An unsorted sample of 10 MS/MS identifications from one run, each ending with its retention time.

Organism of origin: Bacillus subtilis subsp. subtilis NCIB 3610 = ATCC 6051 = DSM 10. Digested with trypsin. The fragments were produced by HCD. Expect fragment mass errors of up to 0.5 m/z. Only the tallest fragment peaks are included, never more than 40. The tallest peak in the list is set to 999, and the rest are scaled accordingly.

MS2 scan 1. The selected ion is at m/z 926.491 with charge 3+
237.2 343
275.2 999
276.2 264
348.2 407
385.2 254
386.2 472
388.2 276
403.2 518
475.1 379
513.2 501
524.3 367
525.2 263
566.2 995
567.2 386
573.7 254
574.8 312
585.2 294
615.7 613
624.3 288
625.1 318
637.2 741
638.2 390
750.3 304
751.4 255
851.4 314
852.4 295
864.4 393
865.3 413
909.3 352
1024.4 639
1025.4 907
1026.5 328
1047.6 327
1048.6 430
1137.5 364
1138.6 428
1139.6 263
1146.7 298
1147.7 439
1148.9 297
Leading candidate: VVENAKPLPVVTYTEIC[Carbamidomethyl]NLAYQGAK (0.99)
Ion assignments: 275.2 y3+, 385.2 y4-H2O+, 403.2 y4+, 513.2 b5+, 524.3 b10++, 566.2 y5+, 567.2 y5+ isotope, 573.7 b11++, 624.3 b12++ or b6-NH3+, 637.2 y6+, 638.2 y6+ isotope, 750.3 y7+, 851.4 b8+, 864.4 y8+, 1024.4 y9+, 1047.6 b10+, 1137.5 y10+, 1146.7 b11+
tR = 51.8 min

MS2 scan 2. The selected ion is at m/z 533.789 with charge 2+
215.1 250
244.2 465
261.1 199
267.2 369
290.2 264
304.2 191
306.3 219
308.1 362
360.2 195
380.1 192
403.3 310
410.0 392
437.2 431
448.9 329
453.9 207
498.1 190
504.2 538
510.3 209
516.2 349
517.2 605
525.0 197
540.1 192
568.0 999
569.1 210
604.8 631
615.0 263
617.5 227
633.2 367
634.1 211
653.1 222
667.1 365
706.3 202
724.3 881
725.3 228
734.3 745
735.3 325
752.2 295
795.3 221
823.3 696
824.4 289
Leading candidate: GLHEMVGVKP (0.99)
Ion assignments: 244.2 y2+, 290.2 b3-H2O+, 308.1 b3+, 380.1 y7++, 437.2 b4+, 448.9 y8++, 525.0 parent-H2O++, 667.1 b6+, 706.3 b7-H2O+, 724.3 b7+, 725.3 b7+ isotope, 795.3 a8+, 823.3 b8+, 824.4 b8+ isotope
tR = 28.0 min

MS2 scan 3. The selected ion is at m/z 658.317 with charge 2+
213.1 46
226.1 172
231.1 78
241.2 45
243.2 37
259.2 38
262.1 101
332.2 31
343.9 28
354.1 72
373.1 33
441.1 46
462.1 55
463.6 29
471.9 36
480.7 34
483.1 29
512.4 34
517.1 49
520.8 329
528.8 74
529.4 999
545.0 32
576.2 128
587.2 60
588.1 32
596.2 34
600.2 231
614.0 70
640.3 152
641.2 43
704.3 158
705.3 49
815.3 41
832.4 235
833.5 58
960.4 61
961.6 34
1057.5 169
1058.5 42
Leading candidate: EEPQQQNTVSR (0.99)
Ion assignments: 231.1 a2+, 262.1 y2+, 462.1 y4+, 480.7 y8++, 529.4 y9++, 576.2 y5+, 704.3 y6+, 705.3 y6+ isotope, 815.3 y7-NH3+, 832.4 y7+, 833.5 y7+ isotope, 960.4 y8+, 961.6 y8+ isotope, 1057.5 y9+, 1058.5 y9+ isotope
tR = 15.9 min

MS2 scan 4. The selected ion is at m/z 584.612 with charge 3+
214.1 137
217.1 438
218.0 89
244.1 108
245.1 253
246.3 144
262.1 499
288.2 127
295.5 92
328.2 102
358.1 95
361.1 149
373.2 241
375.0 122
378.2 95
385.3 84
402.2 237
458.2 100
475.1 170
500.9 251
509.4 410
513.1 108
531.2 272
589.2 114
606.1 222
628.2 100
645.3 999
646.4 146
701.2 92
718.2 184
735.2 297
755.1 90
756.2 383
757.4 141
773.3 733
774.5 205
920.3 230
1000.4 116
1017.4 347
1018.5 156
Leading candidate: FNVNMEPFQNENIR (0.99)
Ion assignments: 244.1 b2-H2O+, 245.1 b2-NH3+, 262.1 b2+, 288.2 y2+, 361.1 b3+, 402.2 y3+, 458.2 b4-NH3+, 475.1 b4+, 509.4 y8++, 531.2 y4+, 589.2 b5-NH3+, 606.1 b5+, 645.3 y5+, 646.4 y5+ isotope, 718.2 b6-NH3+, 735.2 b6+, 773.3 y6+, 774.5 y6+ isotope, 920.3 y7+, 1000.4 y8-NH3+, 1017.4 y8+, 1018.5 y8+ isotope
tR = 44.2 min

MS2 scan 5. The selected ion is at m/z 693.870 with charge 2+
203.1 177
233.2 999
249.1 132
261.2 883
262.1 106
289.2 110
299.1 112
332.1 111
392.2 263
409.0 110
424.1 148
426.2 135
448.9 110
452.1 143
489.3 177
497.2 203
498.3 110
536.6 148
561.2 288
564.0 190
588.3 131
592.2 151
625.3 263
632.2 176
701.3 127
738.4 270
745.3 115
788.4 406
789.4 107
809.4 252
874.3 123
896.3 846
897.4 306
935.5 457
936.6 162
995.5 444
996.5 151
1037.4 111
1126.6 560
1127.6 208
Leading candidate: FIMVSALQAHNR (0.99)
Ion assignments: 233.2 a2+, 261.2 b2+, 289.2 y2+, 392.2 b3+, 426.2 y3+, 448.9 y8++, 497.2 y4+, 561.2 b5-NH3+, 564.0 y10++, 625.3 y5+, 738.4 y6+, 809.4 y7+, 896.3 y8+, 897.4 y8+ isotope, 995.5 y9+, 996.5 y9+ isotope, 1126.6 y10+, 1127.6 y10+ isotope
tR = 37.3 min

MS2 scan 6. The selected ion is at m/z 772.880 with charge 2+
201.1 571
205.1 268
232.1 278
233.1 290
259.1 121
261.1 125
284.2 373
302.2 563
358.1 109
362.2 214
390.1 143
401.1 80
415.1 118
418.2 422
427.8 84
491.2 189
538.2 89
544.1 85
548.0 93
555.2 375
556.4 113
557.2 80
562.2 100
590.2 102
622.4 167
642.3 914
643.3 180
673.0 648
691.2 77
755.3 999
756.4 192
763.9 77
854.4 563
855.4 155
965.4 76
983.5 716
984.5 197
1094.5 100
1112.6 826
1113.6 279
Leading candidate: TVTMEEVLSHWGR (0.99)
Ion assignments: 201.1 b2+, 232.1 y2+, 284.2 b3-H2O+, 302.2 b3+, 401.1 y3-NH3+, 415.1 b4-H2O+, 418.2 y3+, 427.8 y7++, 538.2 y4-NH3+, 544.1 b5-H2O+, 555.2 y4+, 556.4 y4+ isotope, 562.2 b5+, 622.4 y10++, 642.3 y5+, 643.3 y5+ isotope, 673.0 y11++, 691.2 b6+, 755.3 y6+, 756.4 y6+ isotope, 763.9 parent-H2O++, 854.4 y7+, 855.4 y7+ isotope, 965.4 y8-H2O+, 983.5 y8+, 984.5 y8+ isotope, 1094.5 y9-H2O+, 1112.6 y9+, 1113.6 y9+ isotope
tR = 48.2 min

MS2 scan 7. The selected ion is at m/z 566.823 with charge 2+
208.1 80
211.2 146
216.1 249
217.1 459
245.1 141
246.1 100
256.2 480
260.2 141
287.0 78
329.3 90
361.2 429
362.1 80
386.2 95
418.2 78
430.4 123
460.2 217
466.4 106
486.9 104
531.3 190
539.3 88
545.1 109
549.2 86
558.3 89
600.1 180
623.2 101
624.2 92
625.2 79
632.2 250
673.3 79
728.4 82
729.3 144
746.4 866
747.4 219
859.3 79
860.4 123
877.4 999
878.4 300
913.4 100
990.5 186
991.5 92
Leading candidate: AAIMNTAVTLK (0.99)
Ion assignments: 256.2 b3+, 260.2 y2+, 361.2 y3+, 362.1 y3+ isotope, 460.2 y4+, 531.3 y5+, 632.2 y6+, 673.3 b7+, 728.4 y7-H2O+, 729.3 y7-NH3+, 746.4 y7+, 747.4 y7+ isotope, 859.3 y8-H2O+, 860.4 y8-NH3+, 877.4 y8+, 878.4 y8+ isotope, 990.5 y9+, 991.5 y9+ isotope
tR = 36.0 min

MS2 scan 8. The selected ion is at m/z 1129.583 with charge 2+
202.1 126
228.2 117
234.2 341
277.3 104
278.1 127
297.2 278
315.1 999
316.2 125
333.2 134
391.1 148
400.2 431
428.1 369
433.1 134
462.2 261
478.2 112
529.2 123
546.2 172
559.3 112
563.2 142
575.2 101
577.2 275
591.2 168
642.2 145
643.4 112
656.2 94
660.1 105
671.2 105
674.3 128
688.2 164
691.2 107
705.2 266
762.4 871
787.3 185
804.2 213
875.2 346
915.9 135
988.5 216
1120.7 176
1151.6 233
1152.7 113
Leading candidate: LSNLYNVSTDYLLGKDEVSK (0.99)
Ion assignments: 234.2 y2+, 297.2 b3-H2O+, 315.1 b3+, 333.2 y3+, 400.2 a4+, 428.1 b4+, 462.2 y4+, 563.2 a5+, 577.2 y5+, 591.2 b5+, 688.2 b6-NH3+ or y6-NH3+, 705.2 b6+ or y6+, 762.4 y7+, 787.3 b7-NH3+, 804.2 b7+, 875.2 y8+, 915.9 y16++, 988.5 y9+, 1120.7 parent-H2O++, 1151.6 y10+, 1152.7 y10+ isotope
tR = 45.9 min

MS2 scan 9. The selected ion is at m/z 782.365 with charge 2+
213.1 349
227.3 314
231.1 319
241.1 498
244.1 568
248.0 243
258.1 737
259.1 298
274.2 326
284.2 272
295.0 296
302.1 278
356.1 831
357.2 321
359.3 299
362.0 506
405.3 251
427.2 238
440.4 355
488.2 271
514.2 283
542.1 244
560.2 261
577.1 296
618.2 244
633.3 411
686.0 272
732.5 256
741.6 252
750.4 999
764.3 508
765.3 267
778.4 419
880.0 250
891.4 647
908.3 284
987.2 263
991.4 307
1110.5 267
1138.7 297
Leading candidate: EEDADIIC[Carbamidomethyl]LQETK (0.99)
Ion assignments: 231.1 a2+, 241.1 b2-H2O+, 248.0 y2+, 356.1 b3-H2O+, 359.3 y3-H2O+, 427.2 b4-H2O+, 488.2 y4-NH3+, 542.1 b5-H2O+, 560.2 b5+, 618.2 y5+, 778.4 y6+, 891.4 y7+
tR = 36.8 min

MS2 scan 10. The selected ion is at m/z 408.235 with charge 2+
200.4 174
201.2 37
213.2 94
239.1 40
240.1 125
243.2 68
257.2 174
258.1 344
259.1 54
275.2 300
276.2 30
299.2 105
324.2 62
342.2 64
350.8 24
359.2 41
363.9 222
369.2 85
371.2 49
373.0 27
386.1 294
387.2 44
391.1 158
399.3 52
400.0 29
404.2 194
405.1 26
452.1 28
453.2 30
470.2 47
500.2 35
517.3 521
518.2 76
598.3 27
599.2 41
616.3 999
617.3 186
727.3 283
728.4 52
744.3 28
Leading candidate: AQVLEQK (0.99)
Ion assignments: 257.2 y2-H2O+, 258.1 y2-NH3+, 275.2 y2+, 299.2 b3+, 363.9 y6-H2O++, 386.1 y3-H2O+, 399.3 parent-H2O++, 404.2 y3+, 405.1 y3+ isotope, 500.2 y4-NH3+, 517.3 y4+, 518.2 y4+ isotope, 598.3 y5-H2O+, 616.3 y5+, 617.3 y5+ isotope, 727.3 y6-NH3+, 728.4 y6-NH3+ isotope, 744.3 y6+
tR = 18.4 min